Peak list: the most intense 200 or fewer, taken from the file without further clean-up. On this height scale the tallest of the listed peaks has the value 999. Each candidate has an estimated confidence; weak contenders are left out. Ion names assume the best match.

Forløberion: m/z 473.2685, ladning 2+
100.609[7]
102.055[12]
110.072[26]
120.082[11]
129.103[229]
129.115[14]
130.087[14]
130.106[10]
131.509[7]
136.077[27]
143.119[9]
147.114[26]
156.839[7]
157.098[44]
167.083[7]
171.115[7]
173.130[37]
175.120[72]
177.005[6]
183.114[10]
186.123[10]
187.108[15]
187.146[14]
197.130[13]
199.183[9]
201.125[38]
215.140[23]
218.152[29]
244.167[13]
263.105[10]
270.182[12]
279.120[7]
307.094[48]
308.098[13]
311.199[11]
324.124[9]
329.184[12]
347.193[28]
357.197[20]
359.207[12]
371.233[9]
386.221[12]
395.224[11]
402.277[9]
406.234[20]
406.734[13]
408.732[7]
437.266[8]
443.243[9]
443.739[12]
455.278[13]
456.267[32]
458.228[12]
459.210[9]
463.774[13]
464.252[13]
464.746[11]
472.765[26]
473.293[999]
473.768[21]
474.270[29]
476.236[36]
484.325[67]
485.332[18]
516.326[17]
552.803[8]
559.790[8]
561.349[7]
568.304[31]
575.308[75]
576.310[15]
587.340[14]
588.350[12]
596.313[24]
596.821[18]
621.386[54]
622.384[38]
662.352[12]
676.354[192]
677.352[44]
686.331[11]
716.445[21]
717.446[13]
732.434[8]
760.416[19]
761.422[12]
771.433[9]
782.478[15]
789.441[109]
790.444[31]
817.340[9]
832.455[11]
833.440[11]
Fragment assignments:
immonium E: 102.055
a2: 129.103
y1-NH3: 130.087
a2 iso1: 130.106
y1: 147.114
b2: 157.098
internal-IT-CO: 187.146
internal-IT-H2O: 197.130
y2-NH3: 201.125
internal-IT: 215.140
y2: 218.152
b3: 270.182
y3-H2O: 329.184
y3: 347.193
b4: 371.233
y7-H2O++: 386.221
y7++: 395.224
y4-H2O: 458.228
y4-NH3: 459.210
y4: 476.236
y5: 575.308
y5 iso1: 576.310
y6: 676.354
y6 iso1: 677.352
y7-H2O: 771.433
y7: 789.441
y7 iso1: 790.444
Top candidate: GVITVEEAK - almost certain, 99%
PTMs: none; Share of listed intensity explained: 34%; Bond coverage: 7 of 8; Protein match: Chaperonin GroEL (groEL, A0A8S0XW11); Location: 171-179; Stretches of unproven order: G1-V2

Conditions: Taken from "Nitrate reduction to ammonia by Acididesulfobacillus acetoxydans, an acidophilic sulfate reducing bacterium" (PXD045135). Sample organism: Acididesulfobacillus acetoxydans. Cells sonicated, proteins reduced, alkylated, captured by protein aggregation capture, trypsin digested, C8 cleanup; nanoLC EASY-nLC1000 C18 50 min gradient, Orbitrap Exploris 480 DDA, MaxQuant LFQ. Peptides were generated by digestion with trypsin. Peptides were fragmented with HCD and the spectra were recorded on Orbitrap Exploris 480.